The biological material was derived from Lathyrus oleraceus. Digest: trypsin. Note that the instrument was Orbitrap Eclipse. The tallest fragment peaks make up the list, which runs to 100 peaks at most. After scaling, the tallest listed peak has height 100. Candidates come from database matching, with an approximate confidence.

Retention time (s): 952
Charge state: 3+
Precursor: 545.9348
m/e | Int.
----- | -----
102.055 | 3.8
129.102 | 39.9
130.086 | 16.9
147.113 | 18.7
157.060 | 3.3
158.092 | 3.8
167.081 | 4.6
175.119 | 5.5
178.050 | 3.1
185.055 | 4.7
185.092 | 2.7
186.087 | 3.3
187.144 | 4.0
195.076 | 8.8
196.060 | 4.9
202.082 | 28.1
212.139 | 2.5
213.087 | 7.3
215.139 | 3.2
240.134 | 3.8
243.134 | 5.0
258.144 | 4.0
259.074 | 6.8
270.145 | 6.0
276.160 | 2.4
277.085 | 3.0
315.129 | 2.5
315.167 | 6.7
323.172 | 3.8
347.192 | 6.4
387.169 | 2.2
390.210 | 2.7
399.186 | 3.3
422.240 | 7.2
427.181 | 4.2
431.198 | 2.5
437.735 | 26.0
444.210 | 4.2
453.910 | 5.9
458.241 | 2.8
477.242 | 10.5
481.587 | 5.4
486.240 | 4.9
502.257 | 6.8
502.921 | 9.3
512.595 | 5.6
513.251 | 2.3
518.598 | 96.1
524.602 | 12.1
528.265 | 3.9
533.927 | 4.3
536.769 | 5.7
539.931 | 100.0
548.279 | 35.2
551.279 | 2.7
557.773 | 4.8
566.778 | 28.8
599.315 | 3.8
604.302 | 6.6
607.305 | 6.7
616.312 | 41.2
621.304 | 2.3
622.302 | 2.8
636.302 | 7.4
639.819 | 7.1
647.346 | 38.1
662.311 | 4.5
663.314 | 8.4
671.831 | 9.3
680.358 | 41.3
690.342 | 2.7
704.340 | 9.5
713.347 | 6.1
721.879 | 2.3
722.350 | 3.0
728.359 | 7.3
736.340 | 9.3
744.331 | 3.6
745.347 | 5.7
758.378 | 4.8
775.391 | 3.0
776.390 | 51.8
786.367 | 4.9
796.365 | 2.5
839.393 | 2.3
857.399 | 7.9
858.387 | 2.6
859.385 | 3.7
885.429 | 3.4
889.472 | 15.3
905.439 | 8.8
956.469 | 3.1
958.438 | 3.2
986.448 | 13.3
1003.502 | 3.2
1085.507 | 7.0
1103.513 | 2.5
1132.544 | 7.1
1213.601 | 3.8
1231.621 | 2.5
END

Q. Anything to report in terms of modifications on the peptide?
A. Yes, report oxidation on M2.

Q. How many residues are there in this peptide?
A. Residues: 13.

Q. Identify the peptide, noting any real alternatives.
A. {"EM[Oxidation]KVEEERIEAEK": 0.99}

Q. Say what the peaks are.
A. a1 102.06; y1-H2O 129.10; y1-NH3 130.09; y1 147.11; b2-CH4SO 213.09; y2-H2O 258.14; b2-H2O 259.07; b2 277.09; y3 347.19; b3-H2O 387.17; y7++ 437.74; y11+++ 453.91; b4-H2O 486.24; y8++ 502.26; y12+++ 502.92; precursor-CH4SO+++ 524.60; precursor-H2O+++ 539.93; y9-H2O++ 557.77; y9++ 566.78; y10-H2O++ 607.31; y10++ 616.31; b10-H2O++ 636.30; y11++ 680.36; b12-H2O++ 736.34; b6-H2O 744.33; b12++ 745.35; y8 1003.50; y9 1132.54; y10-H2O 1213.60; y10 1231.62
Further peaks fit a co-eluting peptide: SNIEVASSQR/2 at m/z 545.78, with y1 175.12; b2 202.08; b3 315.17; y3 390.21; b4 444.21; y4 477.24; y5 548.28; y6 647.35; y7 776.39; y8 889.47